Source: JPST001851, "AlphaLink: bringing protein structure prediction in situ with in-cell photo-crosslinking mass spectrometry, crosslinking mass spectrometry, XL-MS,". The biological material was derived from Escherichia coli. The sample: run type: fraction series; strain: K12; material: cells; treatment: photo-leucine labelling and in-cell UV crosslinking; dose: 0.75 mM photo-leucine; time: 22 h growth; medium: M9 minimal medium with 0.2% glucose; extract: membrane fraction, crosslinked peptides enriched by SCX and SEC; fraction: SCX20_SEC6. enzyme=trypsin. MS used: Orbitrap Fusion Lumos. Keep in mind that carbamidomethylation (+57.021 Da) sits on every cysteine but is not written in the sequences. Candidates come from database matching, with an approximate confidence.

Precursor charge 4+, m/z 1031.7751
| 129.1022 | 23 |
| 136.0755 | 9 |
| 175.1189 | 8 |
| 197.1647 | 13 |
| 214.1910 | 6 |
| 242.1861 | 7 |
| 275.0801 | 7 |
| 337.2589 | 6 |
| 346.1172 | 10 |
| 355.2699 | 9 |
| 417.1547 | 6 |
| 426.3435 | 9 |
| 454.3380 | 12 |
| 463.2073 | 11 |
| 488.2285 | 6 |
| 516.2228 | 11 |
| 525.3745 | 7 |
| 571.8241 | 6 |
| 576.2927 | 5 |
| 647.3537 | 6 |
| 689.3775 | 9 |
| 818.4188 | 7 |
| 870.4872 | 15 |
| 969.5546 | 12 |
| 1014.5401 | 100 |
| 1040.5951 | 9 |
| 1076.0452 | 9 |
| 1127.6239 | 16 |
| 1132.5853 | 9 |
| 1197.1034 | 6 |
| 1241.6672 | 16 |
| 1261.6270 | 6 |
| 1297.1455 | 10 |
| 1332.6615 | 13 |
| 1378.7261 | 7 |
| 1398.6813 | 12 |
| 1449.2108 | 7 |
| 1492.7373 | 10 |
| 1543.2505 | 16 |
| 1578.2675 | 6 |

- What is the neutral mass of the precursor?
  4123.071 Da = 4 × (m/z − 1.00728).

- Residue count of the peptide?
  It has 37 residues.

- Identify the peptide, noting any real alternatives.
  KIIVACGGAVATSTMAAEEIKELCQNHNIPVELIQCR
Match probability: 0.99

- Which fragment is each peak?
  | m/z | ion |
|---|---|
| 175.1189 | y1 |
| 214.1910 | a2 |
| 242.1861 | b2 |
| 275.0801 | internal CGG |
| 337.2589 | b3-H2O |
| 346.1172 | internal ACGG |
| 355.2699 | b3 |
| 426.3435 | a4 |
| 454.3380 | b4 |
| 463.2073 | y3 |
| 516.2228 | internal LCQN |
| 525.3745 | b5 |
| 576.2927 | y4 |
| 689.3775 | y5 |
| 818.4188 | y6 |
| 870.4872 | b9 |
| 969.5546 | b10 |
| 1014.5401 | y8 |
| 1040.5951 | b11 |
| 1076.0452 | y17 2+ |
| 1127.6239 | y9 |
| 1132.5853 | y18 2+ |
| 1197.1034 | y19 2+ |
| 1241.6672 | y10 |
| 1261.6270 | y20 2+ |
| 1297.1455 | y21 2+ |
| 1332.6615 | y22 2+ |
| 1378.7261 | y11 |
| 1578.2675 | y27 2+ |

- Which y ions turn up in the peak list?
  y1, y3, y4, y5, y6, y8, y9, y10, y11, y17, y18, y19, y20, y21, y22 and y27.

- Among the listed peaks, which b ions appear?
  b2, b3, b4, b5, b9, b10 and b11.

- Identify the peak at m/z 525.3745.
  The identity of the m/z 525.3745 peak is b5: the first 5 residues (KIIVA), charge 1+.